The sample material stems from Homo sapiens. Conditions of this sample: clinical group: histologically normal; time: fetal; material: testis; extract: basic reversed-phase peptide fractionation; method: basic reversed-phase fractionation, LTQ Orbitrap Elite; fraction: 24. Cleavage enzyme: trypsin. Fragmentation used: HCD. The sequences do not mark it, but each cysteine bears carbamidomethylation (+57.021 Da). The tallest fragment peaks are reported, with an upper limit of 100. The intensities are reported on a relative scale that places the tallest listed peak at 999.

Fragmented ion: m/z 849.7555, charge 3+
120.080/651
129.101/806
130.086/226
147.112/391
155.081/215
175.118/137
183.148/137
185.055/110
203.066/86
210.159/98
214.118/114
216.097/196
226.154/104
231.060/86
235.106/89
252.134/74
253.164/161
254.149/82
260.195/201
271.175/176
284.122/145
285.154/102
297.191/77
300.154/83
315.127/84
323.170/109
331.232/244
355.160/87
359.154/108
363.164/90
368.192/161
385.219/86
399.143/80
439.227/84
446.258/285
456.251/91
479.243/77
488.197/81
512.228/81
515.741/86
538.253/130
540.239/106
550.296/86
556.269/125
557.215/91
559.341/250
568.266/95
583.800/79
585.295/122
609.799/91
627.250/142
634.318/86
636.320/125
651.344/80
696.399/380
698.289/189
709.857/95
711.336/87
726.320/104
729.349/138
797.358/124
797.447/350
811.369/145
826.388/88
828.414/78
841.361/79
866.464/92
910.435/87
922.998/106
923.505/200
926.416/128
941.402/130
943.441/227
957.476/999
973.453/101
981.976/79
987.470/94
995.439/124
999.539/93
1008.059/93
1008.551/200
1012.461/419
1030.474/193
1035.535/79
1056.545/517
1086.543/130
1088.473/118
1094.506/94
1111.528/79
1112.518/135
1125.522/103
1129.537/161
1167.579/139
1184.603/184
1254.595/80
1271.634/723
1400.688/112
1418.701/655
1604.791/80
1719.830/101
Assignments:
y8	957.48
y1-H2O	129.10
y11	1271.63
y12	1418.70
imm. F	120.08
y9	1056.55
b10-H2O	1012.46
y1	147.11
y6	696.40
y7	797.45
y4	446.26
y5	559.34
y3	331.23
b9	943.44
y1-NH3	130.09
y2	260.20
internal SQ	216.10
b10	1030.47
y10	1184.60
b2	271.18
b2-H2O	253.16
b11	1129.54
b3-NH3	368.19
y10-NH3	1167.58
b7	729.35
b11-NH3	1112.52
y11 2+	636.32
b11-H2O 2+	556.27
b5	585.30
internal VN	214.12
y12-H2O	1400.69
internal DS-H2O	185.06
internal GSVD	359.15
internal VNA	285.15
y15	1719.83
y12 2+	709.86
b5-NH3	568.27
b4	456.25
internal FSQ	363.16
internal FS	235.11
b7-H2O	711.34
internal DS	203.07
b10 2+	515.74
b3	385.22
b4-NH3	439.23
internal NAE	315.13
internal LDA	300.15
b2-NH3	254.15
internal CTHL	512.23
y14	1604.79
internal CTH	399.14
y10-H2O 2+	583.80
y18 2+	981.98
b11-H2O	1111.53
b8	828.41
y8 2+	479.24
Putative peptide: (carb)-KVNAEGSVDSVFSQVCTHLDALK
Estimated confidence: secure
Error: +0.5 ppm
Matched intensity: 70%
Protein: Adenylate kinase isoenzyme 1 (AK1, P00568)
Measured neutral mass: 2546.245 Da
Residues whose order the peaks leave open: K1-V2, G6-S7